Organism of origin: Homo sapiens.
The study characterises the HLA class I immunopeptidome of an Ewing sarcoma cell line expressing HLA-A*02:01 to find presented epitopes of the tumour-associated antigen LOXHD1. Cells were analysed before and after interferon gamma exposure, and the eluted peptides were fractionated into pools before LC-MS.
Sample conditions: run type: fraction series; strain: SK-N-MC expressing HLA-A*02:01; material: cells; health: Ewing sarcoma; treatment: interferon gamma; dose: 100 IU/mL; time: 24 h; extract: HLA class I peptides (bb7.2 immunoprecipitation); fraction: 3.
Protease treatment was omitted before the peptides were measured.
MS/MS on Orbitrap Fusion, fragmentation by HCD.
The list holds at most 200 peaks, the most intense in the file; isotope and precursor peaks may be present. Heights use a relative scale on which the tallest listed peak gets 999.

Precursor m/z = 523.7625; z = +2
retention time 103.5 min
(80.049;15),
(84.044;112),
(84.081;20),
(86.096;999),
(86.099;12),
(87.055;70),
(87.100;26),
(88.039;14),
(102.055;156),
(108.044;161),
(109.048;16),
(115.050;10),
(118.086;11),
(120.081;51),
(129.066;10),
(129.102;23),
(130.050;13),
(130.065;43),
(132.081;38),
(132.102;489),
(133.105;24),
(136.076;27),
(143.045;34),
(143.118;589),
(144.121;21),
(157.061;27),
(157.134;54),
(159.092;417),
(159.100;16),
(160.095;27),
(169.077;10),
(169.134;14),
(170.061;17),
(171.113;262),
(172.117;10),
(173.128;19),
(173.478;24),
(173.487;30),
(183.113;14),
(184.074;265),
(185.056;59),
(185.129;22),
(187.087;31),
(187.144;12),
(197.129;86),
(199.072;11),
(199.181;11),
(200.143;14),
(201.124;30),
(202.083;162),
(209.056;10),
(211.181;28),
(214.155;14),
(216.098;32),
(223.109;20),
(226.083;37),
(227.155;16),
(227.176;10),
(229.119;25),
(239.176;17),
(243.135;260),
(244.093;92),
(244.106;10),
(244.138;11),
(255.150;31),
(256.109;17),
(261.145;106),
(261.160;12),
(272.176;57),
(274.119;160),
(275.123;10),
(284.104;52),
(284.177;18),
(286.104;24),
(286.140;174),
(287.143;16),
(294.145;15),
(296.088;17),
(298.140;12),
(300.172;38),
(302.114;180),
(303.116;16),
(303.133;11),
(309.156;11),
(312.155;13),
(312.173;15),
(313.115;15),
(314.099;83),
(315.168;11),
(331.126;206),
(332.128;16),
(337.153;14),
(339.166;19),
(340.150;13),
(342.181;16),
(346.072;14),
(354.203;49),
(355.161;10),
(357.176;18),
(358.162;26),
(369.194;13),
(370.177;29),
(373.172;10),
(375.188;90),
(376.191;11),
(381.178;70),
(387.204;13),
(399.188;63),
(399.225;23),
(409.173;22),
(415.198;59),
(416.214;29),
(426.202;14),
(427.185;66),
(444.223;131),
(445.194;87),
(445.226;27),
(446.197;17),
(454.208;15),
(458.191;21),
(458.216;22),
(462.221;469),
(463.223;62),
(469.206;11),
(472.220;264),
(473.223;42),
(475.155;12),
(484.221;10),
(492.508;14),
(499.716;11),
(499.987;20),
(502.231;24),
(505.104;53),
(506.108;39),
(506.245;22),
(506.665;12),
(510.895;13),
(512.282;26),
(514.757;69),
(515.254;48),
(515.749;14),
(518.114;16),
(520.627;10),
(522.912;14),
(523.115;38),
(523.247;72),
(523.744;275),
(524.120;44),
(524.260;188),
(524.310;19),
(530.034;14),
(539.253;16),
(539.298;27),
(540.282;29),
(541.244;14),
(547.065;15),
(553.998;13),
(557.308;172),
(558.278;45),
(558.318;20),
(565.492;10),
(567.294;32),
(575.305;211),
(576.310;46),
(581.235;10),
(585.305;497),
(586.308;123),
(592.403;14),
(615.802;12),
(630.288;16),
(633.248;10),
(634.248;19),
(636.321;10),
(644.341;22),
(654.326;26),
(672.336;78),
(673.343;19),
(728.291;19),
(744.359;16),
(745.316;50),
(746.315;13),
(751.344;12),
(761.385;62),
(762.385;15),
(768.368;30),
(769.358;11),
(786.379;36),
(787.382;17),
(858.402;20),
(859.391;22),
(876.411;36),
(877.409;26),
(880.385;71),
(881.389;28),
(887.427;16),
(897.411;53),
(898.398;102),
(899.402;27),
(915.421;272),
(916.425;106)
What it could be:
* GLDWLSNEL 0.99
Modifications: none
Intensity explained: 73%
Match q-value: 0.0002
Taxon: Homo sapiens
Precursor neutral mass: 1045.510 Da
Interpreted peaks:
- 84.044: immonium E-H2O
- 86.096: immonium L/I
- 87.055: immonium N
- 87.100: immonium L/I M+1
- 88.039: immonium D
- 102.055: immonium E
- 132.102: y1
- 133.105: y1 M+1
- 143.118: a2
- 144.121: a2 M+1
- 159.092: immonium W
- 160.095: immonium W M+1
- 171.113: b2
- 172.117: b2 M+1
- 173.128: int LS-CO
- 183.113: int LS-H2O
- 184.074: int SN-H2O
- 201.124: int LS
- 202.083: int SN
- 216.098: int NE-CO
- 226.083: int NE-H2O
- 229.119: int LD
- 243.135: y2-H2O
- 244.093: int NE
- 244.138: y2-H2O M+1
- 261.145: y2
- 272.176: int WL-CO
- 274.119: int DW-CO
- 275.123: int DW-CO M+1
- 286.140: b3
- 287.143: b3 M+1
- 300.172: int WL
- 302.114: int DW
- 303.116: int DW M+1
- 313.115: int SNE-H2O
- 315.168: int LSN
- 331.126: int SNE
- 332.128: int SNE M+1
- 357.176: y3-H2O
- 358.162: y3-NH3
- 369.194: int WLS-H2O
- 375.188: y3
- 376.191: y3 M+1
- 387.204: int WLS
- 415.198: int LDW
- 444.223: a4
- 445.194: y4-NH3
- 445.226: a4 M+1
- 446.197: y4-NH3 M+1
- 454.208: b4-H2O
- 462.221: y4
- 463.223: y4 M+1
- 472.220: b4
- 473.223: b4 M+1
- 502.231: int DWLS
- 514.757: parent-H2O^2
- 515.254: parent-H2O^2 M+1
- 557.308: a5
- 558.278: y5-NH3
- 567.294: b5-H2O
- 575.305: y5
- 576.310: y5 M+1
- 585.305: b5
- 586.308: b5 M+1
- 644.341: a6
- 654.326: b6-H2O
- 672.336: b6
- 673.343: b6 M+1
- 744.359: y6-NH3
- 761.385: y6
- 762.385: y6 M+1
- 768.368: b7-H2O
- 769.358: b7-NH3
- 786.379: b7
- 787.382: b7 M+1
- 858.402: y7-H2O
- 859.391: y7-NH3
- 876.411: y7
- 877.409: y7 M+1
- 887.427: a8
- 897.411: b8-H2O
- 898.398: b8-NH3
- 899.402: b8-NH3 M+1
- 915.421: b8
- 916.425: b8 M+1